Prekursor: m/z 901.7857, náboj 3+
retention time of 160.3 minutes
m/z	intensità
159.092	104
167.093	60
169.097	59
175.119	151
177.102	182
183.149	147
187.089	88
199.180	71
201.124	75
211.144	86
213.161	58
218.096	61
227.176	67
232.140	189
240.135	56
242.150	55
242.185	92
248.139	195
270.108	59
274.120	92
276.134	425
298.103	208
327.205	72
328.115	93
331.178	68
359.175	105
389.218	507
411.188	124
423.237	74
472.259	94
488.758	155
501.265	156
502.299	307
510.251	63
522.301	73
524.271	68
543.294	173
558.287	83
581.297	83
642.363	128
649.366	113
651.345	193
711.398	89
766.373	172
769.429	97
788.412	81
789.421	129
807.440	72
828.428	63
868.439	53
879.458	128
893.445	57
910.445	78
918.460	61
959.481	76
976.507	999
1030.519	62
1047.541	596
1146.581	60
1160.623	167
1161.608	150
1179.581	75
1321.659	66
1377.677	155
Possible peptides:
1. [+57.0215]-FALLFGTLDGSFGC[+57.0215]IAPLDEVTFR | leaning
Neutral mass: 2702.335 Da
Fragment matches:
mz,ion
169.097,internal AP
175.119,y1
177.102,a1
183.149,internal PL-CO
199.180,internal LL-CO
201.124,internal VT
211.144,internal PL
227.176,internal LL
248.139,a2
274.120,internal C[+57.0215]I
276.134,b2
389.218,b3
423.237,y3
488.758,y8^2+
502.299,b4
522.301,y4
524.271,y9^2+
649.366,b5
651.345,y5
766.373,y6
789.421,b7-H2O
807.440,b7
879.458,y7
959.481,y8-NH3
976.507,y8
1030.519,y9-NH3
1047.541,y9
1160.623,y10
1161.608,b11-H2O
1377.677,y12

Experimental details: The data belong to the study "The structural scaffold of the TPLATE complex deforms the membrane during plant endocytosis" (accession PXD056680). The sample is from Arabidopsis thaliana. The proteins were cleaved with trypsin.